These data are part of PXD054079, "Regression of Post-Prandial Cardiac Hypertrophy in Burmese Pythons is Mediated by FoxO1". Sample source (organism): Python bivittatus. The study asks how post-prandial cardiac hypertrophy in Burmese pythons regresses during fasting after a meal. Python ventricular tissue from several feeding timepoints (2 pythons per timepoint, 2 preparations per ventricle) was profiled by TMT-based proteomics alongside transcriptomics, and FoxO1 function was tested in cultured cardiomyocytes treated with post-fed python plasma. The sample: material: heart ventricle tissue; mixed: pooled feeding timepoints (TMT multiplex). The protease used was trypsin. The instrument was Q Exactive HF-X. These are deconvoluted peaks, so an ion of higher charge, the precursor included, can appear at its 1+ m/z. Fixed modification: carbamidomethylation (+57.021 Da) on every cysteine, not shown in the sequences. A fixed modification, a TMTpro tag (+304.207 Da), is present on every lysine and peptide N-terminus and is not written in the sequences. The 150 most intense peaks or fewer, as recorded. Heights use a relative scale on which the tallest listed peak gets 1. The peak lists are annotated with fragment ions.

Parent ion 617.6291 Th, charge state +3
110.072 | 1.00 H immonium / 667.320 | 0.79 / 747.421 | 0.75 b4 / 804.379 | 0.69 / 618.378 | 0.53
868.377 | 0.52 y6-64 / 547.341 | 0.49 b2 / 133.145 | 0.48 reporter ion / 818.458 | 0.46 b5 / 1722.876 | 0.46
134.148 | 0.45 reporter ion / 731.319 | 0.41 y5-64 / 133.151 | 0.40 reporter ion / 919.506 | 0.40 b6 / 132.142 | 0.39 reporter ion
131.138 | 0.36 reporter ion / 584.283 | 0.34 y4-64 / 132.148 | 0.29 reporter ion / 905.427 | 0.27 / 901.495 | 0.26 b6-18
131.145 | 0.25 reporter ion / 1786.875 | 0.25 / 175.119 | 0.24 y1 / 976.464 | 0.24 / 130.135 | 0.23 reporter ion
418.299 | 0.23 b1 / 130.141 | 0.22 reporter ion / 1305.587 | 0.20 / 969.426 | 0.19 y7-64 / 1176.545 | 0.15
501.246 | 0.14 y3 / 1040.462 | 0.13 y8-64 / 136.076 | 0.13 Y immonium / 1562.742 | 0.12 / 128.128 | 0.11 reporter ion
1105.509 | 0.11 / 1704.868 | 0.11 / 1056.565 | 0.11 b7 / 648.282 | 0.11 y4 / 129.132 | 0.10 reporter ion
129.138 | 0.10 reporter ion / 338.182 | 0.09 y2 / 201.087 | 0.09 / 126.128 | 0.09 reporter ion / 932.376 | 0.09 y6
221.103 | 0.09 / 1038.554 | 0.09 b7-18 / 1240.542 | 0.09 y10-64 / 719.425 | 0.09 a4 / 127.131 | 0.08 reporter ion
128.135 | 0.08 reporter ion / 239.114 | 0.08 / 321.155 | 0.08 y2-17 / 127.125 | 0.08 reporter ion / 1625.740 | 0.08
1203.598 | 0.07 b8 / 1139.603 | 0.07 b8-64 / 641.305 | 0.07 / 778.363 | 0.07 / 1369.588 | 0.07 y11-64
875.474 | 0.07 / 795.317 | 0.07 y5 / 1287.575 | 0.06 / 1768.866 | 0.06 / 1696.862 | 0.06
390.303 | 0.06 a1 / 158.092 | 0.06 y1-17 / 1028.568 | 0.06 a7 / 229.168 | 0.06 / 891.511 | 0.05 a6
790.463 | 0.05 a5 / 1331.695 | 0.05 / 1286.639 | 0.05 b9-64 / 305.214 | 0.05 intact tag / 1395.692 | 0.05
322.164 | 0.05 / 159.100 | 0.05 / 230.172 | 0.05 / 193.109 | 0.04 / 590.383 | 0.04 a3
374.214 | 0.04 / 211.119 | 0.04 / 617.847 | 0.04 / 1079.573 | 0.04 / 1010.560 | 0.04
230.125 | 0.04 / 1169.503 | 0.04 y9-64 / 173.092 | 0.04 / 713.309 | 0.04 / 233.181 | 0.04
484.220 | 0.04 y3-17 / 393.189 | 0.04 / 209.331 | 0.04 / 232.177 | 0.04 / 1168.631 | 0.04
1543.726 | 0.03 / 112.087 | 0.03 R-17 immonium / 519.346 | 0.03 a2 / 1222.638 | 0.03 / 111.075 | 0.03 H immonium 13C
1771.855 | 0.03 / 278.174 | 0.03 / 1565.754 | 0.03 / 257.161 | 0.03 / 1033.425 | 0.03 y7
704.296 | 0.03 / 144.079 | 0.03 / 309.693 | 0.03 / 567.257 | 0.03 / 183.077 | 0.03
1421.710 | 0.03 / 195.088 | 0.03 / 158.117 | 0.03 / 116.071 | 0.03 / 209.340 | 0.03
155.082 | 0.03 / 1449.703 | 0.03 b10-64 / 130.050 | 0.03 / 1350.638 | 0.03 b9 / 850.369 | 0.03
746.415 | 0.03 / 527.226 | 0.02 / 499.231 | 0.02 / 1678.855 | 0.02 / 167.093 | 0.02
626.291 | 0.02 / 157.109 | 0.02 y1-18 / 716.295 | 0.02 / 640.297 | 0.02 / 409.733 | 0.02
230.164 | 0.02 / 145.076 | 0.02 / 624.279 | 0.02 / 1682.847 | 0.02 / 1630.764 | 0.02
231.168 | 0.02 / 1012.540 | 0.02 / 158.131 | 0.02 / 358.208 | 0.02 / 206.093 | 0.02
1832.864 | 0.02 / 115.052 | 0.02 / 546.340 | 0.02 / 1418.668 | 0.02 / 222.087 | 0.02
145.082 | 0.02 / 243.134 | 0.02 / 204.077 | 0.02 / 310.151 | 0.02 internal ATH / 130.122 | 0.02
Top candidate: LEAEATHM[+15.9949]M[+15.9949]YYR (99%)
Mods: oxidation on M8 and oxidation on M9
Monoisotopic mass: 1849.8663 Da
Matched intensity: 63%
Cleavages seen: 10 of 11
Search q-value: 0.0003
Species: Python bivittatus
Observed mass: 1849.865 Da
Order not shown by the fragments: A3-E4